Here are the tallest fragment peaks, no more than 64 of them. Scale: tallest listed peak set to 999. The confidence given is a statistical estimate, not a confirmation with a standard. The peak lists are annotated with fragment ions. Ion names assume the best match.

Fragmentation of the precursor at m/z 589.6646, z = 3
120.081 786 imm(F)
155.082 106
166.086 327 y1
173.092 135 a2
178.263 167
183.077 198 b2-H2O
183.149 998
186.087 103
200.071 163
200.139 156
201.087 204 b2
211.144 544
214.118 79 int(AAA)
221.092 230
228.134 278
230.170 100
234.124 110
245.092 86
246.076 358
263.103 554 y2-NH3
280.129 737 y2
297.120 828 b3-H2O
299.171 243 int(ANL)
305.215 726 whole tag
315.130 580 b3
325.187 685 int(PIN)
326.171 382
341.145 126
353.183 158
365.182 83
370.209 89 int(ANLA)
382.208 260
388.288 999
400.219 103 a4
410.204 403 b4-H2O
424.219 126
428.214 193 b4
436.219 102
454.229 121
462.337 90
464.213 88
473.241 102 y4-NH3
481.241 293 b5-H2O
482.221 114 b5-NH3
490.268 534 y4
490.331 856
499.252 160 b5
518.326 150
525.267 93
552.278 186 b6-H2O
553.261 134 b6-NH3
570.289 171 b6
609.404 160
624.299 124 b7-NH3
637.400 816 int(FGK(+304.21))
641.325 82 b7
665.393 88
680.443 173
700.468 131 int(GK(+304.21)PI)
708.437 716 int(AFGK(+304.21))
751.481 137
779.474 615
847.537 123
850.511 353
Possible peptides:
  EANLAAAFGK(+304.21)PINF [0.99]
Modifications: a TMTpro tag on K10
Chemical formula: C76[13C]7H128N18[15N]2O22
Precursor error: +1.8 ppm
Bond coverage: 9 of 13
Protein match: Dihydrolipoyl dehydrogenase, mitochondrial (Dld, O08749)
Position in protein: 496-509
Precursor neutral mass: 1765.972 Da

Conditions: Source species: Mus musculus. Peptides were produced with trypsin as the protease. Mass spectrometer: Orbitrap Fusion Lumos. Fragmentation method: HCD.